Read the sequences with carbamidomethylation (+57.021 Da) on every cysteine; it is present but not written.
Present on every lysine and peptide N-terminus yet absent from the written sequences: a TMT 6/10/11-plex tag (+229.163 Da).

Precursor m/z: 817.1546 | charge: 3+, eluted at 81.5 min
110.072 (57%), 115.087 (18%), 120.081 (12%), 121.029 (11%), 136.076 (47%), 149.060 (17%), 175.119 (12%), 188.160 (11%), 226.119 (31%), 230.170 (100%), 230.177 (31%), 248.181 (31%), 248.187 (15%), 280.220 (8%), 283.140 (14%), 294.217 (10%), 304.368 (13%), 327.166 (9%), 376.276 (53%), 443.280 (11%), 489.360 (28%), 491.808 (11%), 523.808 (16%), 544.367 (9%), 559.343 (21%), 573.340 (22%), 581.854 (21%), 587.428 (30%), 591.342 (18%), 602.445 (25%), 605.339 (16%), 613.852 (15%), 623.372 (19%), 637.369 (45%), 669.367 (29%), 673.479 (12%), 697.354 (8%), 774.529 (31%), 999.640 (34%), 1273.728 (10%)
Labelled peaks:
m/z 376.276: y1 +K
m/z 489.360: y2 +L
m/z 602.445: y3 +L
m/z 673.479: y4 +A
m/z 774.529: y5 +T
m/z 999.640: y7 +PQ
m/z 587.428: b1 +K
m/z 294.217: b1(2+)
m/z 523.808: b5(2+)
m/z 605.339: b6(2+) +Y
m/z 669.367: b7(2+) +Q
m/z 443.280: y6-17(2+)
m/z 491.808: y7-17(2+)
m/z 1273.728: b7-64
m/z 327.166: internal PQT
m/z 136.076: imm(Y)
m/z 230.170: tag ion
Candidate peptides:
- KPM(ox)TNYQIPQTALLK (confidence 0.99)
Theoretical neutral mass: 2448.4383 Da | Error: +1.5 ppm | Share of listed intensity explained: 51% | Backbone bonds with an ion: 10 of 14 | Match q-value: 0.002 | Protein: Vacuolar protein sorting-associated protein 52 homolog (VPS52, Q8N1B4) | Residues: 251-265 | Residues whose order the peaks leave open: P2-N5, P9-Q10

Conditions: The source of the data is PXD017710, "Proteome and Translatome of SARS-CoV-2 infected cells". Organism of origin: Homo sapiens. Peptides were generated by digestion with trypsin. The measurements used Q Exactive HF as the mass spectrometer and HCD for fragmentation.